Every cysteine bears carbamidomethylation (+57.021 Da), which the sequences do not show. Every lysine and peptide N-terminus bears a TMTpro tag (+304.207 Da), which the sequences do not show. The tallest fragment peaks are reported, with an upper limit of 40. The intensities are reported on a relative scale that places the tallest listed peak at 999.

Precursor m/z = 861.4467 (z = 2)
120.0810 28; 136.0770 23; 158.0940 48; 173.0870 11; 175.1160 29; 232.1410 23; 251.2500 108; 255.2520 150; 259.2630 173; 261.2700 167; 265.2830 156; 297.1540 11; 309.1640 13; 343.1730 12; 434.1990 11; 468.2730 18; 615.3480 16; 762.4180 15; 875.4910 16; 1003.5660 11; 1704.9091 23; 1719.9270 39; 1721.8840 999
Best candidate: YFFLQAVDSDGR, 90%
Monoisotopic mass: 1720.8745 Da | Precursor error: +2.5 ppm | Cleavages seen: 8 of 11 | Precursor neutral mass: 1720.879 Da | Order not shown by the fragments: A6-D8, S9-D10
Matched peaks:
120.0810 28 imm(F); 136.0770 23 imm(Y); 158.0940 48 y1-NH3; 173.0870 11 unknown; 175.1160 29 y1; 232.1410 23 y2; 251.2500 108 unknown; 255.2520 150 unknown; 259.2630 173 unknown; 261.2700 167 unknown; 265.2830 156 unknown; 297.1540 11 unknown; 309.1640 13 unknown; 343.1730 12 unknown; 434.1990 11 y4; 468.2730 18 b1; 615.3480 16 b2; 762.4180 15 b3; 875.4910 16 b4; 1003.5660 11 b5; 1704.9091 23 unknown; 1719.9270 39 unknown; 1721.8840 999 precursor

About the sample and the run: The sample analysed here came from Cricetulus griseus. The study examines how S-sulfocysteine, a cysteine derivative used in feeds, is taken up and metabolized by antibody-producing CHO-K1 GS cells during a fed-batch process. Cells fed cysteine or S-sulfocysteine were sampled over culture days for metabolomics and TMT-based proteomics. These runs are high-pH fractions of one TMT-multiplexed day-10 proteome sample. The sample: run type: fraction series; strain: CHO-K1 GS; material: cells; extract: tryptic peptides, high pH reversed-phase fraction; fraction: fraction 3. The protease used was trypsin. Tandem mass spectra were obtained on timsTOF Pro.